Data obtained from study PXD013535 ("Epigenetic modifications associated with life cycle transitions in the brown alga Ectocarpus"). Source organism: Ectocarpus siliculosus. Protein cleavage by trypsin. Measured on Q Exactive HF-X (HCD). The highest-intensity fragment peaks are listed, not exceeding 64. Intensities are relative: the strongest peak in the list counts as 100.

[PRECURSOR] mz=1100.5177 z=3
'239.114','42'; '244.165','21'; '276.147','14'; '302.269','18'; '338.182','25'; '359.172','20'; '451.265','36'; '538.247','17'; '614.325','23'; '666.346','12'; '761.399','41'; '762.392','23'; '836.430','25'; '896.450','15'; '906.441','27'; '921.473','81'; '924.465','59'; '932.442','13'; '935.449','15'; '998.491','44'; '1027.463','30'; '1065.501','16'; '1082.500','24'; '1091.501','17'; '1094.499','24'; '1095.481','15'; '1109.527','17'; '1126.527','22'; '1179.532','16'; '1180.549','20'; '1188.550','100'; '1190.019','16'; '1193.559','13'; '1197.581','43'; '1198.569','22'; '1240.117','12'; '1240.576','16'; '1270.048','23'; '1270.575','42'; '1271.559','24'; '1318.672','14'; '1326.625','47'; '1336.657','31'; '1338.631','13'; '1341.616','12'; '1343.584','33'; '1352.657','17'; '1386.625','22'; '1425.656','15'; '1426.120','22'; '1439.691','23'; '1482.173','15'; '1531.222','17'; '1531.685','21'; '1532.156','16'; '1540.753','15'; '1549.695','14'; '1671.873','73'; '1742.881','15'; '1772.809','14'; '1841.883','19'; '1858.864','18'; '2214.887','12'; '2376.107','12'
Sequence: HTVLYFYPGDFTSGC[Carbamidomethyl]TIE[Methyl]AQGFQKDFEK [weak, 55%]; else HTVLYFYPGD[Methyl]FTSGC[Carbamidomethyl]TIEAQGFQKDFEK [very weak, 35%]
Source protein: thioredoxin-dependent peroxiredoxin (Esi_0015_0018, D8LFG4) | Precursor neutral mass: 3298.531 Da
Fragment matches for the first candidate: {"b2": 239.114, "b3": 338.182, "b4": 451.265, "y4": 538.247, "b5": 614.325, "y5": 666.346, "b6": 761.399, "b7-H2O": 906.441, "b7": 924.465, "y8": 998.491, "parent-H2O^3": 1094.499, "y9-NH3": 1109.527, "y21-H2O^2": 1179.532, "y10-NH3": 1180.549, "y21^2": 1188.550, "b10": 1193.559, "y10": 1197.581, "y23^2": 1343.584, "y26^2": 1531.222, "y16": 1858.864, "y21": 2376.107}